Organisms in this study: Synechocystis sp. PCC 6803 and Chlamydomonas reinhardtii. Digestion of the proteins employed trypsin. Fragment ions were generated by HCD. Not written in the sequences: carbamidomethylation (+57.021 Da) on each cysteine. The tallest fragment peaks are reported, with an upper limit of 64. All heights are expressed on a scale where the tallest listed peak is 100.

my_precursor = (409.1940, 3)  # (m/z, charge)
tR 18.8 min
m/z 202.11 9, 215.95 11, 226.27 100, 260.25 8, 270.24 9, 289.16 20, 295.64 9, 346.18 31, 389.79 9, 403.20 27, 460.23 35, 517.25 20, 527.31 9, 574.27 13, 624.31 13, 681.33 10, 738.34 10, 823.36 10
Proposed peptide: [Gln->pyro-Glu]-QGQGQGRAGGGGGR [probable]
Modified residues: cyclisation to pyroglutamate on the N-terminus | Molecular formula: C46H76N22O18 | Intensity explained: 35% | Bond coverage: 4 of 13 | Protein: Uncharacterized protein (CHLRE_01g002750v5, A0A2K3E4Y1) | Residues: 192-205 | Neutral mass: 1224.560 Da | Order taken from the database: Q1-A8, G12-R14
Labelled peaks: 460.23 y6 | 346.18 y4 | 403.20 y5 | 289.16 y3 | 202.11 y5 2+